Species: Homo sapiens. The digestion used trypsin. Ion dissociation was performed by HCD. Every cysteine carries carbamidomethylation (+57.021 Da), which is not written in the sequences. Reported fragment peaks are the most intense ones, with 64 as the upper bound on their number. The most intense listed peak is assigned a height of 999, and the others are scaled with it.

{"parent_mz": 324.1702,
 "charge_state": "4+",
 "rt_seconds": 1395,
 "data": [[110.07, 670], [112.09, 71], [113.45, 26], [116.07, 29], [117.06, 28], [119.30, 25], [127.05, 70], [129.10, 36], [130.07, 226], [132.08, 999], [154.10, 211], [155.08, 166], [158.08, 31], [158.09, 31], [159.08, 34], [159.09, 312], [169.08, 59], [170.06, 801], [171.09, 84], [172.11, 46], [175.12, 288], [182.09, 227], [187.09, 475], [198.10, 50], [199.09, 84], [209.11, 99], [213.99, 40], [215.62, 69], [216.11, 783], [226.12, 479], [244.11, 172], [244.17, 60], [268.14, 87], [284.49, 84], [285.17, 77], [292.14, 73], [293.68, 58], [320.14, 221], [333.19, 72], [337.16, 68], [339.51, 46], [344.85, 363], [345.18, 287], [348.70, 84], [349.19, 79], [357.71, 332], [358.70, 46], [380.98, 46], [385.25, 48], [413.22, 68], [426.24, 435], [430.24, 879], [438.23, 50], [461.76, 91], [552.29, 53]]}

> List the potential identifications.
{"GWQAHQRPGTR": "99%"}

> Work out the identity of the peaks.
| m/z | ion |
|---|---|
| 110.07 | imm. H |
| 112.09 | imm. R-NH3 |
| 155.08 | int PG |
| 158.09 | y1-NH3 |
| 159.09 | imm. W |
| 175.12 | y1 |
| 209.11 | int AH |
| 215.62 | y4(2+) |
| 216.11 | a2 |
| 244.11 | b2 |
| 284.49 | y7(3+) |
| 285.17 | y5-NH3(2+) |
| 293.68 | y5(2+) |
| 333.19 | y3 |
| 337.16 | int QAH |
| 348.70 | y6-H2O(2+) |
| 349.19 | y6-NH3(2+) |
| 357.71 | y6(2+) |
| 413.22 | y4-NH3 |
| 426.24 | y7(2+) |
| 430.24 | y4 |
| 461.76 | y8(2+) |

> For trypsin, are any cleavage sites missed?
No missed sites.

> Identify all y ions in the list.
y1, y3, y4, y5, y6, y7 and y8.